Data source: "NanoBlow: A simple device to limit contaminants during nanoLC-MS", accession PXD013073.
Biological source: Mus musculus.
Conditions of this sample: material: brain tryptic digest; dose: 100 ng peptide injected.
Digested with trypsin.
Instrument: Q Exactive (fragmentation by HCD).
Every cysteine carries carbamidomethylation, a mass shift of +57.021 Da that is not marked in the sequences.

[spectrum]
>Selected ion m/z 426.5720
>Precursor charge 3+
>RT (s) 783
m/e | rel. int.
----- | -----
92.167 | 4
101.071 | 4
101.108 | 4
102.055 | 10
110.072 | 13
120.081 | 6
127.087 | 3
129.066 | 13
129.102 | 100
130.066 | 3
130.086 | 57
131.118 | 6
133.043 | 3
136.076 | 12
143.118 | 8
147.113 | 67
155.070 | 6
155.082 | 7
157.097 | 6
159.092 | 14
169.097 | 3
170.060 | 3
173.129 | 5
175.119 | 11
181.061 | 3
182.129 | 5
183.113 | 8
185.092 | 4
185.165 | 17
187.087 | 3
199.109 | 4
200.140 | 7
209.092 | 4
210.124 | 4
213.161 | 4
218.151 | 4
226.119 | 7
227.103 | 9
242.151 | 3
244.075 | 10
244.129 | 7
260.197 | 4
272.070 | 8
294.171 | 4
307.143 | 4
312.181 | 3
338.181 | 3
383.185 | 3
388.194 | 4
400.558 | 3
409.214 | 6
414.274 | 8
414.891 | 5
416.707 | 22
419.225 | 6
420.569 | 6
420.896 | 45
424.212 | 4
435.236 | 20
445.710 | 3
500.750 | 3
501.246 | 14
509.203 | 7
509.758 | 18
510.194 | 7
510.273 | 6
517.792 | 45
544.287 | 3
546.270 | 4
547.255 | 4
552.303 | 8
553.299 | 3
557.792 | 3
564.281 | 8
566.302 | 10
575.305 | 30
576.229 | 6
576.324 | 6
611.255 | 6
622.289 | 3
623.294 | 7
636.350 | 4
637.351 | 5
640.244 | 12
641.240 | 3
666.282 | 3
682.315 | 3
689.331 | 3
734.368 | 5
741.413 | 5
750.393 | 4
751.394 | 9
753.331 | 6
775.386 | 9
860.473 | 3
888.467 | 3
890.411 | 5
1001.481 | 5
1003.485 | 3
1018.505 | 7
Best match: KDHRPETPGIK
Confidence: 99%
Mass error: +4.2 ppm; Explained intensity: 52%; Source protein: PH and SEC7 domain-containing protein 3 (Psd3, Q2PFD7); Residues: 1023-1033; Taxon: Mus musculus; Residues the ladder does not order: H3-R4, P5-T7, P8-G9
Annotated peaks: 101.108 a1, 102.055 imm E, 110.072 imm H, 129.102 y1-H2O, 130.086 y1-NH3, 147.113 y1, 226.119 b2-H2O, 227.103 b2-NH3, 244.129 b2, 260.197 y2, 414.274 y4, 420.569 precursor-H2O 3+, 420.896 precursor-NH3 3+, 424.212 b7-NH3 2+, 500.750 b9-H2O 2+, 501.246 b9-NH3 2+, 509.758 b9 2+, 517.792 y9 2+, 557.792 b10-NH3 2+, 566.302 b10 2+, 575.305 y10 2+, 741.413 y7, 1001.481 b9-NH3, 1018.505 b9